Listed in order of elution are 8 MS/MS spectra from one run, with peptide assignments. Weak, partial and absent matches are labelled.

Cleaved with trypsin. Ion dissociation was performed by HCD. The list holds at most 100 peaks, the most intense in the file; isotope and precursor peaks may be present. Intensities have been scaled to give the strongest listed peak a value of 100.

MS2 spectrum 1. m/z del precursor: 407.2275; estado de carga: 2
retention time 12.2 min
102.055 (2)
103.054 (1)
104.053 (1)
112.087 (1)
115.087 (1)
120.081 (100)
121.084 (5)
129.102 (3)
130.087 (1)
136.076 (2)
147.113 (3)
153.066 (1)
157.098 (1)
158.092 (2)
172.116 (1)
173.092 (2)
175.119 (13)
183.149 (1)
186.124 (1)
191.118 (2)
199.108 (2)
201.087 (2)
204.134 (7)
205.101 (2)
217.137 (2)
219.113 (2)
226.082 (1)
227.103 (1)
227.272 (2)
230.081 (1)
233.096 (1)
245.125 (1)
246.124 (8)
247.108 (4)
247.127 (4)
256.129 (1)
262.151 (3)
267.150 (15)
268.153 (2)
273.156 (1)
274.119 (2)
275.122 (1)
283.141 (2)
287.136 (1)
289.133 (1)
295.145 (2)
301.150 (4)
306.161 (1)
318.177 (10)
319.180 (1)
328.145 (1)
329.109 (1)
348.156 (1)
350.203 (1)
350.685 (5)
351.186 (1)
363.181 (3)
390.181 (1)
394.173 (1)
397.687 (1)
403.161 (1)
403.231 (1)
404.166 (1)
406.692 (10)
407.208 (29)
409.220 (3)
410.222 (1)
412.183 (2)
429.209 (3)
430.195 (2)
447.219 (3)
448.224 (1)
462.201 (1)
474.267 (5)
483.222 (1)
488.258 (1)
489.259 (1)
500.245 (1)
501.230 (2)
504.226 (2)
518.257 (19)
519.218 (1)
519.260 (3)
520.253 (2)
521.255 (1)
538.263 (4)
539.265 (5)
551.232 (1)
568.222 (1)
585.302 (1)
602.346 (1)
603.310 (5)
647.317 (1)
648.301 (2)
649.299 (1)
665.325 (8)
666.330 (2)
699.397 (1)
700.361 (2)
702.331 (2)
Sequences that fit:
1. LPEAVER (confidence 85%)
Elemental formula: C35H60N10O12
Monoisotopic mass: 812.4392 Da
Identified fragments: 102.055 Imm-E; 112.087 Imm-R-17; 158.092 y1-17; 175.119 y1; 183.149 a2; 287.136 y2-17; 350.685 y6^2; 351.186 y6^2 iso1; 403.231 y3; 474.267 y4; 585.302 y5-18; 603.310 y5; 700.361 y6

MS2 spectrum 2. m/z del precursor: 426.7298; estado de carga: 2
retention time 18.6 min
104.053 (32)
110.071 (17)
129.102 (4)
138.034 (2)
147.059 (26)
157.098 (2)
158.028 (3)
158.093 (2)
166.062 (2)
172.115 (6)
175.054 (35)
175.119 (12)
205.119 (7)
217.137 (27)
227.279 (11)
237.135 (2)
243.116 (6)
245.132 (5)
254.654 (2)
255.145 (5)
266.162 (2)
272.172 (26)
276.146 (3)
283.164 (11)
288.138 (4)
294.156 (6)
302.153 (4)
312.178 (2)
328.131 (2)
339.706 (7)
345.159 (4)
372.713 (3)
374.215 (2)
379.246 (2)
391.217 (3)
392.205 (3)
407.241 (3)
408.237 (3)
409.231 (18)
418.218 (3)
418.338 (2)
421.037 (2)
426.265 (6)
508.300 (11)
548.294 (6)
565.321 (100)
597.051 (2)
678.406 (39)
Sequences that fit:
1. (+43.01)-MIGVHPR (confidence 90%)
Elemental formula: C36H61N13O9S
Monoisotopic mass: 851.4436 Da
Identified fragments: 104.053 Imm-M; 110.071 Imm-H; 129.102 int(GV-28); 147.059 a1; 157.098 int(GV); 158.093 y1-17; 175.054 b1; 175.119 y1; 237.135 int(VH); 254.654 y4^2; 255.145 y2-17; 272.172 y2; 283.164 y5^2; 288.138 b2; 294.156 int(GVH); 339.706 y6^2; 345.159 b3; 391.217 y3-18; 392.205 y3-17; 407.241 int(IGVH); 409.231 y3; 418.218 parent-17^2; 508.300 y4; 548.294 y5-17; 565.321 y5; 678.406 y6

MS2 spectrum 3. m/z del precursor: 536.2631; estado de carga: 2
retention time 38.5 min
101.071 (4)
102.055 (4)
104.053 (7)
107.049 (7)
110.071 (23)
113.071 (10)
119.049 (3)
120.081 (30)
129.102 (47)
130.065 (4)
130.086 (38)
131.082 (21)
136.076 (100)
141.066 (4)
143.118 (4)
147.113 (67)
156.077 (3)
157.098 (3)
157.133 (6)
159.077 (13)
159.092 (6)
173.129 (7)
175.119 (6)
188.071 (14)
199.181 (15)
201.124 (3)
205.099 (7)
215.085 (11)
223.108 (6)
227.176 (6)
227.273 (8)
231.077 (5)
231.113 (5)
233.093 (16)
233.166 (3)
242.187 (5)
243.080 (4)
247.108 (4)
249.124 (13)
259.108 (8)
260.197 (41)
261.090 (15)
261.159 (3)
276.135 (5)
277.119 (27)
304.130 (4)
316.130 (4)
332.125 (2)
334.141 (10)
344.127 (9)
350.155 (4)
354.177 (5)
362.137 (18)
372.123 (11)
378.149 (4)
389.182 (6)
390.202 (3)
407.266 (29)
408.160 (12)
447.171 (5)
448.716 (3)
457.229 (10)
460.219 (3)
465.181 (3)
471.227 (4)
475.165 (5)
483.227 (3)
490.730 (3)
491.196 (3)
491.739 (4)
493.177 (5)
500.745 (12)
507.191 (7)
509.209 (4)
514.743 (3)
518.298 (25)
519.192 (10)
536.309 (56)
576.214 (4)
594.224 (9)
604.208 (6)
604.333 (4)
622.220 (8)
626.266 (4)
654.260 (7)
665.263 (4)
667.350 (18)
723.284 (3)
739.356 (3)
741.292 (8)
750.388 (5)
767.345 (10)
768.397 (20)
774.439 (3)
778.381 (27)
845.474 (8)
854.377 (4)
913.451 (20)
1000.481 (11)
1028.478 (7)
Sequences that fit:
1. ASYT(-18.01)MEFLK (confidence 75%)
Identified fragments: 102.055 Imm-E; 104.053 Imm-M; 120.081 Imm-F; 129.102 y1-18; 130.086 y1-17; 131.082 a2; 136.076 Imm-Y; 141.066 b2-18; 147.113 y1; 159.077 b2; 215.085 int(T(-18.01)M); 233.166 int(FL-28); 242.187 y2-18; 243.080 int(ME-18); 247.108 int(YT(-18.01)); 249.124 int(EF-28); 259.108 int(EF-18); 260.197 y2; 261.090 int(ME); 261.159 int(FL); 277.119 int(EF); 304.130 b3-18; 316.130 int(SYT(-18.01)-18); 334.141 int(SYT(-18.01)); 344.127 int(T(-18.01)ME); 378.149 int(YT(-18.01)M); 390.202 int(EFL); 407.266 y3; 408.160 int(MEF); 448.716 y7-17^2; 457.229 y7^2; 465.181 int(SYT(-18.01)M); 491.196 int(T(-18.01)MEF); 491.739 y8-18^2; 500.745 y8^2; 507.191 int(YT(-18.01)ME); 518.298 y4-18; 665.263 b6; 667.350 y5; 750.388 y6; 913.451 y7; 1000.481 y8

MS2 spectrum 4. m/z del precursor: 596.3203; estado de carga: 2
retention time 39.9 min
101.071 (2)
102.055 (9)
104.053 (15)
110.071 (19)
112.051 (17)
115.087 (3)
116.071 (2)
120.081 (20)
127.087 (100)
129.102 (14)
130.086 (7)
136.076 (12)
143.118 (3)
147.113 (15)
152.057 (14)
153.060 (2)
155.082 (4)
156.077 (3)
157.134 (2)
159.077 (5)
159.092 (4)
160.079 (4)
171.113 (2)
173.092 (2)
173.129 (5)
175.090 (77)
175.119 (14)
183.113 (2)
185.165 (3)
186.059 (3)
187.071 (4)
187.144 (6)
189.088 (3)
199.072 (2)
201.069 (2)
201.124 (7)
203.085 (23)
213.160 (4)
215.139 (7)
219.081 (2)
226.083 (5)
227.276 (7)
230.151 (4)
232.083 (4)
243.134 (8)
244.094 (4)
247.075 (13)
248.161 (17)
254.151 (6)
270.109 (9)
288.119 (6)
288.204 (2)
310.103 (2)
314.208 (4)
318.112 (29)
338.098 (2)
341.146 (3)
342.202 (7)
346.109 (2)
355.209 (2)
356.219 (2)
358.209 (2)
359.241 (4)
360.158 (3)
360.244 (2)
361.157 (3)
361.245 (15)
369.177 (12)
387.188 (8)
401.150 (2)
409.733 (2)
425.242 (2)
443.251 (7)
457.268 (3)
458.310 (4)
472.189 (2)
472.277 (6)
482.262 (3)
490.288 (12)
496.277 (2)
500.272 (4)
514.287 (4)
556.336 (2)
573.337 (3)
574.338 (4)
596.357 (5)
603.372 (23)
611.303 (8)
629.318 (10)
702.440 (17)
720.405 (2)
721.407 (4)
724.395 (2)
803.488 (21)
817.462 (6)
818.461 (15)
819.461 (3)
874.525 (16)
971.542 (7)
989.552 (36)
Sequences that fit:
1. AMDATVLEITK (confidence 99%)
Elemental formula: C51H90N12O18S
Monoisotopic mass: 1190.6217 Da
Identified fragments: 102.055 Imm-E; 104.053 Imm-M; 129.102 y1-18; 130.086 y1-17; 147.113 y1; 175.090 a2; 203.085 b2; 230.151 y2-18; 248.161 y2; 270.109 int(DAT-18); 288.119 int(DAT); 314.208 int(TVL); 318.112 b3; 342.202 int(VLE); 356.219 int(LEI); 361.245 y3; 387.188 int(DATV); 443.251 int(TVLE); 457.268 int(LEIT); 472.189 b5-18; 472.277 y4-18; 490.288 y4; 603.372 y5; 702.440 y6; 803.488 y7; 874.525 y8; 971.542 y9-18; 989.552 y9

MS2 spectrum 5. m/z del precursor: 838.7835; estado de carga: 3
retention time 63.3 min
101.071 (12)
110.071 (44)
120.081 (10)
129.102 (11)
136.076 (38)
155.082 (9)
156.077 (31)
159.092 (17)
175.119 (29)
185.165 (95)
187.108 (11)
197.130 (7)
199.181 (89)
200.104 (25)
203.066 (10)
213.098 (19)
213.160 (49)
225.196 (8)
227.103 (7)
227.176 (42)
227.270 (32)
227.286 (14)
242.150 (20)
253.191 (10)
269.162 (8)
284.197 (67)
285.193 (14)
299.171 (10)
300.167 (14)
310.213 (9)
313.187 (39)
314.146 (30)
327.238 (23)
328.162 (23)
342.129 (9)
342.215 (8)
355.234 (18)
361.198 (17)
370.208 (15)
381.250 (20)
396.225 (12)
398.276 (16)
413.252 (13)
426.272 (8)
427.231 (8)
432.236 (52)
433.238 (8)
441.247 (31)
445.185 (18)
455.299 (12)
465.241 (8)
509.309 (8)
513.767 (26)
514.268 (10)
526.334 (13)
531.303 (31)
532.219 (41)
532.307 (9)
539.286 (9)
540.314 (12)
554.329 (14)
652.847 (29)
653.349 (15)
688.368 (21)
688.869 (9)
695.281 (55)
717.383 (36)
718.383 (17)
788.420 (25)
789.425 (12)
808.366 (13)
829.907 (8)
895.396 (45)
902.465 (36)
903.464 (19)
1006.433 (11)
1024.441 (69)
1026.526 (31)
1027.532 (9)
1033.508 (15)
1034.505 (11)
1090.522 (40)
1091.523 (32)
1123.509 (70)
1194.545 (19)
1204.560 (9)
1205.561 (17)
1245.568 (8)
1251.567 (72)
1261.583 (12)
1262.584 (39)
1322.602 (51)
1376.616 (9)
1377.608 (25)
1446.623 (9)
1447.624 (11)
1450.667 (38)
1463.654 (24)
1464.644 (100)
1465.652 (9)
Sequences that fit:
1. LLWLNHHYINALPPEYVATHL (confidence 99%)
Elemental formula: C121H176N30O29
Monoisotopic mass: 2513.3219 Da
Identified fragments: 110.071 Imm-H; 136.076 Imm-Y; 159.092 Imm-W; 199.181 a2; 227.176 b2; 269.162 y2; 370.208 y3; 413.252 b3; 441.247 y4; 465.241 y8^2; 513.767 y9^2; 514.268 y9^2 iso1; 526.334 b4; 539.286 b8^2; 540.314 y5; 652.847 b10^2; 653.349 b10^2 iso1; 688.368 b11^2; 688.869 b11^2 iso1; 1026.526 y9; 1027.532 y9 iso1

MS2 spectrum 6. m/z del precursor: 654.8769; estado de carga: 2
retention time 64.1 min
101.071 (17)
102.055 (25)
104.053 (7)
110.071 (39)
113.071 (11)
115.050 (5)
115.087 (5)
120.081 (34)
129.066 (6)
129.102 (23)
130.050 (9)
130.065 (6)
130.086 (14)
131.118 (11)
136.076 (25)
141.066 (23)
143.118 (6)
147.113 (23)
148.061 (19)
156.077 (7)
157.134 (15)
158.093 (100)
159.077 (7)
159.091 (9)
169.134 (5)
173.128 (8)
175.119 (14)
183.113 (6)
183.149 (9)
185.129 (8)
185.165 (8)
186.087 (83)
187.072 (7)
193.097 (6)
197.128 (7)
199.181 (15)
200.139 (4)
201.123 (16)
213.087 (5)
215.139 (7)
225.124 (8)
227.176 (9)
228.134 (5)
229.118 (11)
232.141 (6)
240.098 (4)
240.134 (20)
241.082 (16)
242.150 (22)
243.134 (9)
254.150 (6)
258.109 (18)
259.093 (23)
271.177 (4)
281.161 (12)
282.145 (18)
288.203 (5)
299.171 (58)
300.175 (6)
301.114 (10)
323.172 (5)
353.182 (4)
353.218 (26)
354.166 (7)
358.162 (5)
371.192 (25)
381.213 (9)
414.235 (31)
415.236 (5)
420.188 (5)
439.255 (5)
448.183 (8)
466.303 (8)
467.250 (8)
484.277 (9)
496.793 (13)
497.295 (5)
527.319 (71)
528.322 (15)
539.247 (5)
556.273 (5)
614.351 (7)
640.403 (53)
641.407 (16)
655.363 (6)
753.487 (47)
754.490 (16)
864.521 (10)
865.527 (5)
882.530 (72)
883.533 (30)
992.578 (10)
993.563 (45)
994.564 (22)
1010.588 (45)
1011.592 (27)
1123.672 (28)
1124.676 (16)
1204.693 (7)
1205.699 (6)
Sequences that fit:
1. NALQELIID(-18.01)GIK (confidence 85%)
Elemental formula: C59H101N15O18
Monoisotopic mass: 1307.7449 Da
Identified fragments: 101.071 Imm-Q; 102.055 Imm-E; 129.102 y1-18; 130.086 y1-17; 147.113 y1; 157.134 int(AL-28); 158.093 a2; 185.129 int(AL); 186.087 b2; 199.181 int(LI-28); 215.139 int(EL-28); 225.124 int(EL-18); 227.176 int(LI); 240.098 int(QE-18); 242.150 int(LQ); 243.134 int(EL); 258.109 int(QE); 271.177 a3; 281.161 b3-18; 282.145 b3-17; 299.171 b3; 300.175 b3 iso1; 353.182 int(LQE-18); 371.192 int(LQE); 381.213 int(IID(-18.01)G); 414.235 y4; 415.236 y4 iso1; 484.277 int(LQEL); 496.793 y9-18^2; 497.295 y9-18^2 iso1; 527.319 y5; 528.322 y5 iso1; 539.247 b5-17; 556.273 b5; 640.403 y6; 641.407 y6 iso1; 753.487 y7; 754.490 y7 iso1; 864.521 y8-18; 865.527 y8-18 iso1; 882.530 y8; 883.533 y8 iso1; 992.578 y9-18; 993.563 y9-17; 994.564 y9-17 iso1; 1010.588 y9; 1011.592 y9 iso1; 1123.672 y10; 1124.676 y10 iso1

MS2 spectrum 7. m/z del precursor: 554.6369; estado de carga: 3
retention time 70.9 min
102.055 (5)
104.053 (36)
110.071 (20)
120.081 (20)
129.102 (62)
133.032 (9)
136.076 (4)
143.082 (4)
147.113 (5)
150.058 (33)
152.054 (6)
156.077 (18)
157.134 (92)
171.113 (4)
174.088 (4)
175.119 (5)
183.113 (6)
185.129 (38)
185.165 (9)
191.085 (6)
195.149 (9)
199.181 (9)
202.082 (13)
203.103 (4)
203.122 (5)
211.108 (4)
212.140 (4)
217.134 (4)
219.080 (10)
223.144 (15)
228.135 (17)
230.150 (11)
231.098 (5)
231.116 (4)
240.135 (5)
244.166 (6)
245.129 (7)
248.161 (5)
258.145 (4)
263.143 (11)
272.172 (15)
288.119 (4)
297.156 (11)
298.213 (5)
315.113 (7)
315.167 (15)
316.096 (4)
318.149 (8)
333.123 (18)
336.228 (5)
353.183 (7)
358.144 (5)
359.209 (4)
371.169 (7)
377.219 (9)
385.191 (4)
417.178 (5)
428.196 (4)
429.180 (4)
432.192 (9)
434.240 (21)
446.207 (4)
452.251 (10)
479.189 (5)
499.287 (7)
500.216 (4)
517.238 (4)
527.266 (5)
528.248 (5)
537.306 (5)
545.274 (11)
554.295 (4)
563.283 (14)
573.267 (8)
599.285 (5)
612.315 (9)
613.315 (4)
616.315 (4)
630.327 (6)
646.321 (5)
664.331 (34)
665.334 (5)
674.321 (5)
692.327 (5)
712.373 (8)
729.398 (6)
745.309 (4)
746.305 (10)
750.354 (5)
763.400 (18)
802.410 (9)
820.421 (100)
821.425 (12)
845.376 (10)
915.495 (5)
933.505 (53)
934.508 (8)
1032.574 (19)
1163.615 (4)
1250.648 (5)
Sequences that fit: not identified

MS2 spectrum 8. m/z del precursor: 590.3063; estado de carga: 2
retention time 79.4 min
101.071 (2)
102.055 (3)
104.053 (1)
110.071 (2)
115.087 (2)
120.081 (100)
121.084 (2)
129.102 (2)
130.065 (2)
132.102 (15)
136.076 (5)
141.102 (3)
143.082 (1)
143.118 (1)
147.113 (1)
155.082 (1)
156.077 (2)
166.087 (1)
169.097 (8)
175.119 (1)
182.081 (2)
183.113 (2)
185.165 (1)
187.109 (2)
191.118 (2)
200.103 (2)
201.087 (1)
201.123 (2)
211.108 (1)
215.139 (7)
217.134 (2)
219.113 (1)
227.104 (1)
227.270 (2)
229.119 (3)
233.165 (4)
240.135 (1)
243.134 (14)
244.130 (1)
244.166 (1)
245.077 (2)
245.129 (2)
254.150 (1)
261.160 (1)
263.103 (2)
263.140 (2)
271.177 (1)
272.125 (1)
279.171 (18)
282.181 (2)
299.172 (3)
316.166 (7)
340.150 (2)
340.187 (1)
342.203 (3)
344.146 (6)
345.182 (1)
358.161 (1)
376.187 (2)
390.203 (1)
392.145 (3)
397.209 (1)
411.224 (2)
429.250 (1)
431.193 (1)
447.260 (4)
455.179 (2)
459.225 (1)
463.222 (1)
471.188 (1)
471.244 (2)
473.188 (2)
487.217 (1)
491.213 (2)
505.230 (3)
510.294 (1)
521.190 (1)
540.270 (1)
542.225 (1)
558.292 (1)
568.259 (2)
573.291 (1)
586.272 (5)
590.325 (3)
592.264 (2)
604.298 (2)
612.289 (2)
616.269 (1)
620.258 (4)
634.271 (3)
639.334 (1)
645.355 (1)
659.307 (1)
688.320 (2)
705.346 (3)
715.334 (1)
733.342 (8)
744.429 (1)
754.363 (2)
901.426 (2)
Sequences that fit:
1. IEVEDFPAFI (confidence 90%)
Elemental formula: C57H82N10O17
Monoisotopic mass: 1178.5859 Da
Identified fragments: 102.055 Imm-E; 120.081 Imm-F; 121.084 Imm-F iso1; 132.102 y1; 141.102 int(PA-28); 169.097 int(PA); 191.118 int(AF-28); 201.123 int(EV-28); 211.108 int(EV-18); 215.139 a2; 217.134 int(FP-28); 219.113 int(AF); 229.119 int(EV); 243.134 b2; 245.077 int(ED); 245.129 int(FP); 261.160 y2-18; 263.103 int(DF); 279.171 y2; 316.166 int(FPA); 340.150 int(EVE-18); 342.203 b3; 344.146 int(VED); 358.161 int(EVE); 392.145 int(EDF); 429.250 y4-18; 431.193 int(DFPA); 447.260 y4; 471.244 b4; 473.188 int(EVED); 491.213 int(VEDF); 568.259 b5-18; 586.272 b5; 705.346 a6; 715.334 b6-18; 733.342 b6; 901.426 b8